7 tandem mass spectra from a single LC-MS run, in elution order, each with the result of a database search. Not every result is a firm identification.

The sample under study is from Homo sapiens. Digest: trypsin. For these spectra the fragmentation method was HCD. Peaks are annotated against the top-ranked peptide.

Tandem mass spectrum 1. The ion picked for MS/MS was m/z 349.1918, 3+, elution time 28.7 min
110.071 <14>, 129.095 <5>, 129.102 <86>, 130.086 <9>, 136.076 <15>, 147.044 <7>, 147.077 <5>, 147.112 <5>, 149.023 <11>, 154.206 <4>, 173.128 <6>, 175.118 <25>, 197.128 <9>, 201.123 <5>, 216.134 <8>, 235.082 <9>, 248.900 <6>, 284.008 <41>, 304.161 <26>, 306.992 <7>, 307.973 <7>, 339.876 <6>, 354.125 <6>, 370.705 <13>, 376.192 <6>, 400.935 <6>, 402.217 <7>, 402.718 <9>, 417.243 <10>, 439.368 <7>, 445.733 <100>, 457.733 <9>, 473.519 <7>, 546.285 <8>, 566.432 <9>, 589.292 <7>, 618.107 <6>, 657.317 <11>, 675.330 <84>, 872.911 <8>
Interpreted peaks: 175.118 = y1 +R | 304.161 = y2 +E | 417.243 = y3 +I | 546.285 = y4 +E | 675.330 = y5 +E | 402.217 = y6^2 +K | 445.733 = y7^2 +S | 657.317 = y5-H2O | 216.134 = int(SK)
Match: (+42.01)-LSKEEIER, probability 0.85
Monoisotopic mass: 1044.5451 Da

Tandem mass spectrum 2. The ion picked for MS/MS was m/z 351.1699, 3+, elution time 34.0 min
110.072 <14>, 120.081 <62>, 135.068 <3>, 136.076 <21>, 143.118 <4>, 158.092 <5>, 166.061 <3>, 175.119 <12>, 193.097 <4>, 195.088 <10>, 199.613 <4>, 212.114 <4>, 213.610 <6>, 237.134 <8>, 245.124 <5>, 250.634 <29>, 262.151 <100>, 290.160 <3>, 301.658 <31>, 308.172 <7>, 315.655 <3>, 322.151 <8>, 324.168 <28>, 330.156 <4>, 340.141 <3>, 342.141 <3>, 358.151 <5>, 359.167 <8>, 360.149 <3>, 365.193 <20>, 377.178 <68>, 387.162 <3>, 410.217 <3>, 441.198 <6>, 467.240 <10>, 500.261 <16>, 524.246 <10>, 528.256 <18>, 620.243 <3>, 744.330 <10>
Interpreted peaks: 175.119 = y1 +R | 262.151 = y2 +S | 377.178 = y3 +D | 524.246 = y4 +F | 744.330 = y6 +GY | 441.198 = y7^2 +H | 308.172 = b3 +AVH | 365.193 = b4 +G | 528.256 = b5 +Y | 158.092 = y1-NH3 | 245.124 = y2-NH3 | 359.167 = y3-H2O | 360.149 = y3-NH3 | 290.160 = b3-H2O | 143.118 = a2 | 500.261 = a5 | 195.088 = int(HG) | 237.134 = int(VH) | 358.151 = int(HGY) | 110.072 = immonium H | 120.081 = immonium F | 136.076 = immonium Y
Match: AVHGYFDSR, probability 0.99
Monoisotopic mass: 1050.4883 Da; Taxon: Homo sapiens

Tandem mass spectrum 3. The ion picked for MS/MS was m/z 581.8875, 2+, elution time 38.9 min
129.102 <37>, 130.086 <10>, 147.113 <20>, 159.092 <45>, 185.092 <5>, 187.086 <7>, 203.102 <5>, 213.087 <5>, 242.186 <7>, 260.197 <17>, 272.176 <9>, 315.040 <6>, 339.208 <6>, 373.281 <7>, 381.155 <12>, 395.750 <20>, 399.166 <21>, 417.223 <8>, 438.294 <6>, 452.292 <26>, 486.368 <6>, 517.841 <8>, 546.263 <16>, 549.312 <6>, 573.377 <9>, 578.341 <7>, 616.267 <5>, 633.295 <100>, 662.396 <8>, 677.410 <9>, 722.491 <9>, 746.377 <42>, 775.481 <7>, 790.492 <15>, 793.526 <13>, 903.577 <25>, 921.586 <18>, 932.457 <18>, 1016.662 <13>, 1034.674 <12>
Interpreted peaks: 147.113 = y1 +K | 260.197 = y2 +I | 373.281 = y3 +L | 486.368 = y4 +L | 722.491 = y6 +HV | 793.526 = y7 +A | 921.586 = y8 +Q | 1034.674 = y9 +L | 517.841 = y9^2 | 242.186 = b2 +KL | 578.341 = b5 +QAH | 677.410 = b6 +V | 339.208 = b6^2 | 790.492 = b7 +L | 395.750 = b7^2 | 903.577 = b8 +L | 452.292 = b8^2 | 1016.662 = b9 +I | 129.102 = y1-H2O | 130.086 = y1-NH3 | 573.377 = prec-NH3^2
Match: KLQAHVLLIK, probability 0.99
Monoisotopic mass: 1161.7598 Da; Taxon: Homo sapiens

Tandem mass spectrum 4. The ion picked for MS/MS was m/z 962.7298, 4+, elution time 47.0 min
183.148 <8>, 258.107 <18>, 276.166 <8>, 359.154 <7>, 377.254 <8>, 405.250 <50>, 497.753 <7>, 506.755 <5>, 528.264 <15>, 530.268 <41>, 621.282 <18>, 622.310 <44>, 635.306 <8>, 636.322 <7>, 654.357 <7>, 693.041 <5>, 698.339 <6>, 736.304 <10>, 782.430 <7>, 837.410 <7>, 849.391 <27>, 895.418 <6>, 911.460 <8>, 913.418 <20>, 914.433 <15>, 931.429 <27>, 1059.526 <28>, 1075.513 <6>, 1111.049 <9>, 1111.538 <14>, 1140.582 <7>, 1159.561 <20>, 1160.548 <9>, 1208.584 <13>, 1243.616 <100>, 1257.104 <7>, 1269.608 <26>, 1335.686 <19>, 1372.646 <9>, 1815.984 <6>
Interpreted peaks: 276.166 = y2 +TR | 621.282 = y5 +SEE | 736.304 = y6 +D | 849.391 = y7 +L | 1059.526 = y9 +PI | 530.268 = y9^2 | 1243.616 = y11 +PS | 622.310 = y11^2 | 1372.646 = y12 +E | 1111.049 = y20^2 | 1159.561 = y21^2 +P | 528.264 = b5 | 931.429 = b9 | 1335.686 = b13 | 698.339 = b7-H2O | 913.418 = b9-H2O | 258.107 = int(QE) | 359.154 = int(QET) | 405.250 = int(PPPL)
Match: ALDEVTSSQPPPLPPPPPPAQETQEPSPILDSEETR via the M+1 peak, probability 0.85
Monoisotopic mass: 3845.8847 Da; Taxon: Homo sapiens

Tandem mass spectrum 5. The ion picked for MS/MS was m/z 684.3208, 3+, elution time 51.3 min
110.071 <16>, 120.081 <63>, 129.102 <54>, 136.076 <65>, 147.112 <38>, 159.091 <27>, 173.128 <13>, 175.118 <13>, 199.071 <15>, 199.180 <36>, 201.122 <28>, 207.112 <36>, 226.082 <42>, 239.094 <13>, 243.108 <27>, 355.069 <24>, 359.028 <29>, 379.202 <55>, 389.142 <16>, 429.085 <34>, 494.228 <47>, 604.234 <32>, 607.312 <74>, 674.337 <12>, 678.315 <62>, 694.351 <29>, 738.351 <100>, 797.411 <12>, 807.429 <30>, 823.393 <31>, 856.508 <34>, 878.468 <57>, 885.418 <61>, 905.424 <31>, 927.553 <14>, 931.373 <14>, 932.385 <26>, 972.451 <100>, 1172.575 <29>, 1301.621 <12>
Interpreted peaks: 147.112 = y1 +K | 379.202 = y3 +TM | 494.228 = y4 +D | 607.312 = y5 +I | 738.351 = y6 +M | 885.418 = y7 +F | 972.451 = y8 +S | 1172.575 = y10 +SL | 1301.621 = y11 +E | 823.393 = y14^2 +SEK | 243.108 = b2 +QN | 129.102 = y1-H2O | 226.082 = b2-NH3 | 389.142 = b3-NH3 | 604.234 = b5-H2O | 678.315 = prec-H2O^3 | 173.128 = int(SL-CO) | 201.122 = int(SL) | 120.081 = immonium F | 136.076 = immonium Y
Match: QNYSEKESLSFMIDTMK, probability 0.99
Monoisotopic mass: 2049.9387 Da; Taxon: Homo sapiens

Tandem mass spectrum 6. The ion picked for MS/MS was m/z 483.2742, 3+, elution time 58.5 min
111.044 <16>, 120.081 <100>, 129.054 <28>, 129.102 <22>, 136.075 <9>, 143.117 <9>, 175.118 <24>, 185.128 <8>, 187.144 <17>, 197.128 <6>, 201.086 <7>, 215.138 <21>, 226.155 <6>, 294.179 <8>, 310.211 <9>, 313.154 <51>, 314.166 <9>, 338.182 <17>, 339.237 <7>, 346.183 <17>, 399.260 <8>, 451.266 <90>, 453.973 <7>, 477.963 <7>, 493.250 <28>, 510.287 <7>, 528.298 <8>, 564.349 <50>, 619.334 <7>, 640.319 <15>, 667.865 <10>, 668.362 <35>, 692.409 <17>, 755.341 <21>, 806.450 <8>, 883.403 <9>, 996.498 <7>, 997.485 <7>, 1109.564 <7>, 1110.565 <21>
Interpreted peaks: 175.118 = y1 +R | 338.182 = y2 +Y | 451.266 = y3 +L | 564.349 = y4 +I | 692.409 = y5 +Q | 667.865 = y11^2 | 215.138 = b2 +LT | 399.260 = b4 +LA | 528.298 = b5 +E | 197.128 = b2-H2O | 310.211 = b3-H2O | 510.287 = b5-H2O | 187.144 = a2 | 136.075 = immonium Y
Match: LTLAELN(+0.98)QILYR, probability 0.60 or LTLAELNQILYR via the M+1 peak, probability 0.25
A deamidated peptide is hard to tell from a heavier isotope of the unmodified one.
Taxon: Homo sapiens

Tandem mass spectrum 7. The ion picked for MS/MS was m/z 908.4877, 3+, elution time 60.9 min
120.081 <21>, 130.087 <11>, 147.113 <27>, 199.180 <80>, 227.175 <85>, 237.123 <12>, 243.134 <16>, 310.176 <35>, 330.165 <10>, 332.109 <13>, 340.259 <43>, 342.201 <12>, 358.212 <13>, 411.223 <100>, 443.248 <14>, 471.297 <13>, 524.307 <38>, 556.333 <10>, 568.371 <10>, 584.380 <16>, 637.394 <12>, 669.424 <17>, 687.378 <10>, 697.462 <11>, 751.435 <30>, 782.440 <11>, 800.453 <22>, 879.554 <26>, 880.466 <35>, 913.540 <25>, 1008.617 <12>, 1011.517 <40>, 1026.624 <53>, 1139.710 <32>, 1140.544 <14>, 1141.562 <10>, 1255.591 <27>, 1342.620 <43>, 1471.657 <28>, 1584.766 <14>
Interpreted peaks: 147.113 = y1 +K | 310.176 = y2 +Y | 411.223 = y3 +T | 524.307 = y4 +L | 637.394 = y5 +L | 751.435 = y6 +N | 1011.517 = y8 +ME | 1255.591 = y10 +DE | 1342.620 = y11 +S | 1471.657 = y12 +E | 227.175 = b2 +LI | 340.259 = b3 +L | 568.371 = b5 +LD | 669.424 = b6 +T | 879.554 = b8 +PL | 1026.624 = b9 +F | 1139.710 = b10 +L | 130.087 = y1-NH3 | 1008.617 = b9-H2O | 199.180 = a2 | 243.134 = int(LE) | 330.165 = int(LDT) | 332.109 = int(ESD) | 342.201 = int(LLD) | 358.212 = int(PLF) | 443.248 = int(LLDT) | 471.297 = int(PLFL) | 584.380 = int(PLFLL) | 120.081 = immonium F
Match: LILLDTPLFLLESDEMENLLTYK, probability 0.99
Monoisotopic mass: 2722.4391 Da